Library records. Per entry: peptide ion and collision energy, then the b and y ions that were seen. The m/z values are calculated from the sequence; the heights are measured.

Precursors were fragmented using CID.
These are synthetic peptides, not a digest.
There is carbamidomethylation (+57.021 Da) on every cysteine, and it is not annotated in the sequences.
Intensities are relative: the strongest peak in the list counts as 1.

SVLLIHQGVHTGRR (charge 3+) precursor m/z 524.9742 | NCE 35
[166.114, 0.001] (y2²⁺) / [175.119, 0.020] (y1) / [187.108, 0.069] (b2) / [245.148, 0.007] (y4²⁺) / [300.192, 0.114] (b3)
[313.678, 0.011] (y5²⁺) / [331.220, 0.004] (y2) / [332.213, 0.001] (b6²⁺) / [363.212, 0.003] (y6²⁺) / [388.242, 0.013] (y3)
[391.723, 0.037] (y7²⁺) / [396.242, 0.023] (b7²⁺) / [413.276, 0.069] (b4) / [424.753, 0.015] (b8²⁺) / [455.752, 0.064] (y8²⁺)
[474.287, 0.012] (b9²⁺) / [489.289, 0.029] (y4) / [526.360, 0.001] (b5) / [542.817, 0.006] (b10²⁺) / [580.823, 0.535] (y10²⁺)
[593.341, 0.012] (b11²⁺) / [621.851, 0.007] (b12²⁺) / [626.348, 0.013] (y5) / [637.365, 0.513] (y11²⁺) / [663.419, 0.024] (b6)
[693.907, 1.000] (y12²⁺) / [699.902, 0.049] (b13²⁺) / [743.442, 0.008] (y13²⁺) / [782.438, 0.006] (y7) / [791.477, 0.021] (b7)
[848.499, 0.006] (b8) / [910.497, 0.001] (y8) / [947.567, 0.006] (b9) / [1047.556, 0.001] (y9) / [1084.626, 0.001] (b10)

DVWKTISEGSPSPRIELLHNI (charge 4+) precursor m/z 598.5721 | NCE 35
[215.103, 0.198] (b2) / [246.145, 0.030] (y2) / [265.142, 0.004] (b4²⁺) / [305.190, 0.008] (y5²⁺) / [368.889, 0.010] (y9³⁺)
[372.208, 0.018] (b6²⁺) / [383.204, 0.040] (y3) / [401.182, 0.063] (b3) / [415.724, 0.035] (b7²⁺) / [426.253, 0.018] (y7²⁺)
[430.251, 0.851] (y11³⁺) / [459.261, 0.060] (y12³⁺) / [478.268, 0.059] (y13³⁺) / [480.245, 0.082] (b8²⁺) / [496.288, 0.041] (y4)
[504.303, 0.031] (y8²⁺) / [508.756, 0.058] (b9²⁺) / [514.263, 0.031] (b14³⁺) / [529.277, 0.114] (b4) / [550.293, 0.170] (y15³⁺)
[552.272, 0.482] (b10²⁺) / [552.830, 0.482] (y9²⁺) / [609.372, 0.018] (y5) / [621.671, 0.026] (y17³⁺) / [630.325, 0.045] (b5)
[632.667, 0.015] (b17³⁺) / [644.872, 1.000] (y11²⁺) / [664.369, 0.165] (y18³⁺) / [670.362, 0.029] (b18³⁺) / [688.388, 0.217] (y12²⁺)
[716.899, 0.560] (y13²⁺) / [738.414, 0.018] (y6) / [743.409, 0.146] (b6) / [759.418, 0.038] (y20³⁺) / [781.420, 0.114] (y14²⁺)
[824.936, 0.083] (y15²⁺) / [827.433, 0.008] (b15²⁺) / [830.441, 0.132] (b7) / [851.499, 0.010] (y7) / [881.478, 0.028] (y16²⁺)
[891.955, 0.014] (b16²⁺) / [932.002, 0.016] (y17²⁺) / [948.497, 0.008] (b17²⁺) / [959.483, 0.052] (b8) / [1007.600, 0.005] (y8)
[1016.505, 0.046] (b9) / [1073.568, 0.001] (b19²⁺) / [1103.537, 0.079] (b10) / [1104.652, 0.046] (y9) / [1138.624, 0.001] (y20²⁺)
[1191.684, 0.002] (y10) / [1200.589, 0.001] (b11) / [1288.737, 0.001] (y11)

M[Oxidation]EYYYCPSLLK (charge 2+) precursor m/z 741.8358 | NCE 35
[260.197, 0.039] (y2) / [277.085, 0.189] (b2) / [279.186, 0.003] (y5²⁺) / [359.202, 0.010] (y6²⁺) / [373.281, 0.014] (y3)
[440.149, 0.597] (b3) / [460.313, 0.032] (y4) / [522.265, 0.024] (y8²⁺) / [557.366, 0.424] (y5) / [603.212, 0.269] (b4)
[603.797, 0.104] (y9²⁺) / [717.396, 0.562] (y6) / [766.275, 0.173] (b5) / [880.460, 0.897] (y7) / [926.306, 0.224] (b6)
[1023.359, 0.014] (b7) / [1043.523, 1.000] (y8) / [1110.391, 0.018] (b8) / [1206.586, 0.678] (y9) / [1223.475, 0.068] (b9)
[1335.629, 0.034] (y10) / [1336.559, 0.111] (b10)

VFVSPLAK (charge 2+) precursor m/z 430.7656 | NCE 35
[147.113, 0.030] (y1) / [218.150, 0.011] (y2) / [247.144, 0.406] (b2) / [258.163, 0.003] (y5²⁺) / [307.697, 0.006] (y6²⁺)
[331.234, 0.005] (y3) / [346.213, 0.083] (b3) / [381.231, 0.034] (y7²⁺) / [515.319, 0.211] (y5) / [530.297, 0.001] (b5)
[614.387, 1.000] (y6) / [643.381, 0.006] (b6) / [714.419, 0.011] (b7) / [761.456, 0.053] (y7)

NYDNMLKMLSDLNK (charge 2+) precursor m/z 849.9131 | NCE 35
[261.156, 0.072] (y2) / [278.114, 0.038] (b2) / [374.240, 0.193] (y3) / [393.140, 0.062] (b3) / [410.715, 0.056] (y7²⁺)
[440.205, 0.052] (b7²⁺) / [489.267, 0.111] (y4) / [507.183, 0.076] (b4) / [531.305, 0.052] (y9²⁺) / [562.267, 0.101] (b9²⁺)
[576.299, 0.372] (y5) / [638.224, 0.202] (b5) / [653.846, 0.302] (y11²⁺) / [663.297, 0.038] (b11²⁺) / [689.383, 0.321] (y6)
[711.360, 0.131] (y12²⁺) / [751.308, 0.212] (b6) / [776.860, 0.152] (b13²⁺) / [792.892, 0.220] (y13²⁺) / [820.423, 1.000] (y7)
[879.403, 0.063] (b7) / [948.518, 0.374] (y8) / [1010.443, 0.119] (b8) / [1061.602, 0.231] (y9) / [1123.527, 0.190] (b9)
[1192.643, 0.113] (y10) / [1210.559, 0.099] (b10) / [1306.686, 0.073] (y11) / [1325.586, 0.176] (b11) / [1421.713, 0.072] (y12)
[1438.671, 0.087] (b12) / [1552.713, 0.072] (b13) / [1584.776, 0.004] (y13)

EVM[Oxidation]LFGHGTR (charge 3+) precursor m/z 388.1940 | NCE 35
[167.098, 0.002] (y3²⁺) / [175.119, 0.007] (y1) / [229.118, 0.010] (b2) / [235.627, 0.025] (y4²⁺) / [264.138, 0.773] (y5²⁺)
[276.167, 0.008] (y2) / [333.188, 0.021] (y3) / [337.672, 1.000] (y6²⁺) / [376.154, 0.070] (b3) / [394.214, 0.658] (y7²⁺)
[444.208, 0.047] (b8²⁺) / [467.732, 0.158] (y8²⁺) / [470.247, 0.009] (y4) / [489.238, 0.003] (b4) / [517.266, 0.004] (y9²⁺)
[527.268, 0.024] (y5) / [636.306, 0.001] (b5) / [674.337, 0.003] (y6) / [693.328, 0.001] (b6) / [787.421, 0.001] (y7)
[887.408, 0.001] (b8)